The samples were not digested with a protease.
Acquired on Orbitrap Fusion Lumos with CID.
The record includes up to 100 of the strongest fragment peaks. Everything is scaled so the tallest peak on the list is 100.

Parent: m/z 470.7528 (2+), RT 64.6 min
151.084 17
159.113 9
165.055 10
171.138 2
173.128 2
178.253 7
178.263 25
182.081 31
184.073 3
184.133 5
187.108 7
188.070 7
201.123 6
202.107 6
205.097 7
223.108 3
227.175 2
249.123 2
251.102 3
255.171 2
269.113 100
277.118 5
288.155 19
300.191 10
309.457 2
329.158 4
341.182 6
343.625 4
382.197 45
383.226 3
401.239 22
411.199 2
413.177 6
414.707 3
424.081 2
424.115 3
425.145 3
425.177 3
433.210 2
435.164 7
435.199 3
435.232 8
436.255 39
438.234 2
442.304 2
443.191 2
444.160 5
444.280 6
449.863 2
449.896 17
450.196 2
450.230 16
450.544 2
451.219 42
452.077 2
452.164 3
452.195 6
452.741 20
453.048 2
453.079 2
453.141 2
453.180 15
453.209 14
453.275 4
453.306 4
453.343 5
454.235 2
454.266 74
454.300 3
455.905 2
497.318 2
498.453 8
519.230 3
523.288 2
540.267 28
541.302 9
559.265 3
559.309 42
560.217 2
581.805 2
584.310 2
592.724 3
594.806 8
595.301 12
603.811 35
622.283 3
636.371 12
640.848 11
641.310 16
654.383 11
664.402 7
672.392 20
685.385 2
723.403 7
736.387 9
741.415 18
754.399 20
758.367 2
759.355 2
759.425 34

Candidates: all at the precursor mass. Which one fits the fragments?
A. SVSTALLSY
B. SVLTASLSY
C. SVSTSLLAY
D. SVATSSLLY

B. Matches (b and y ions) = 8 for A, 12 for B, 4 for C and 4 for D.

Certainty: 0.99
Fragment assignments:
a2 159.113
internal SL-CO 173.128
y1 182.081
b2 187.108
internal SL 201.123
y2-H2O 251.102
y2 269.113
internal SLS 288.155
b3 300.191
y3 382.197
b4-H2O 383.226
b4 401.239
y4-H2O 451.219
b5-H2O 454.266
y5 540.267
b6-H2O 541.302
b6 559.309
y6 641.310
b7-H2O 654.383
b7 672.392
y7-H2O 736.387
b8-H2O 741.415
y7 754.399
b8 759.425